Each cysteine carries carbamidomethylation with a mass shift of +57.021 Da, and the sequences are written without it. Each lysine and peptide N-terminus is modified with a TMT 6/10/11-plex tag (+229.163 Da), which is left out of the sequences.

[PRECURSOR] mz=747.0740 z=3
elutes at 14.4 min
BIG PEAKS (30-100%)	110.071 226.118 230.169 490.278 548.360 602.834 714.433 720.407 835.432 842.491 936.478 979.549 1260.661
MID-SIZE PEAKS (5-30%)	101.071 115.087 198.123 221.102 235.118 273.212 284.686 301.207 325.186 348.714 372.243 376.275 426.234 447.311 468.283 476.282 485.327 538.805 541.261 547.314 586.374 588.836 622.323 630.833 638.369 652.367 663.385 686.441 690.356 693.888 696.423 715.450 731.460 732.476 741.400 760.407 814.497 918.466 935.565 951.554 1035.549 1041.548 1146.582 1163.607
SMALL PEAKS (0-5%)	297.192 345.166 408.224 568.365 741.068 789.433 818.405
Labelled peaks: 376.28: y1, 447.31: y2, 548.36: y3, 663.39: y4, 720.41: y5, 835.43: y6, 936.48: y7, 1035.55: y8, 1163.61: y9, 1260.66: y10, 630.83: y10++, 301.21: b1, 372.24: b2, 485.33: b3, 586.37: b4, 714.43: b5, 842.49: b6, 979.55: b7, 490.28: b7++, 538.81: b8++, 602.83: b9++, 652.37: b10++, 760.41: b12++, 818.41: y6-NH3, 918.47: y7-H2O, 1146.58: y9-NH3, 622.32: y10-NH3++, 690.36: y11-H2O++, 568.37: b4-H2O, 696.42: b5-H2O, 693.89: b11-H2O++, 273.21: a1, 686.44: a5, 814.50: a6, 951.55: a7, 741.07: p-H2O+++, 741.40: p-NH3+++, 198.12: int(PQ-CO), 226.12: int(PQ), 235.12: int(HP), 325.19: int(PQV), 426.23: int(PQVT), 541.26: int(PQVTN[Deamidated]), 101.07: imm Q, 110.07: imm H, 230.17: intact tag
Possible identities:
1. AALTQQHPQVTN[Deamidated]GDTAK: confident, 99%
Theoretical neutral mass: 2238.2010 Da
Error: -0.4 ppm
Cleavages seen: 16 of 16
From protein: Cyclic AMP-dependent transcription factor ATF-2 (ATF2, O93602)
Order taken from the database: none

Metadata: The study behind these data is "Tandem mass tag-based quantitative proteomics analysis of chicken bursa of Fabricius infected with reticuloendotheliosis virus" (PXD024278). The sample derives from Gallus gallus. Bursa ground in liquid nitrogen, TCA/acetone precipitation, SDS lysis, trypsin digestion, TMT labelling and pooling, high-pH reversed-phase fractionation into 6 fractions; nanoLC (EASY-nLC 1000) Q Exactive Plus DDA. The sample: strain: specific-pathogen-free chicken; material: bursa of Fabricius; fraction: 8. The proteins were cleaved with trypsin. Run on Q Exactive Plus, fragmented with HCD.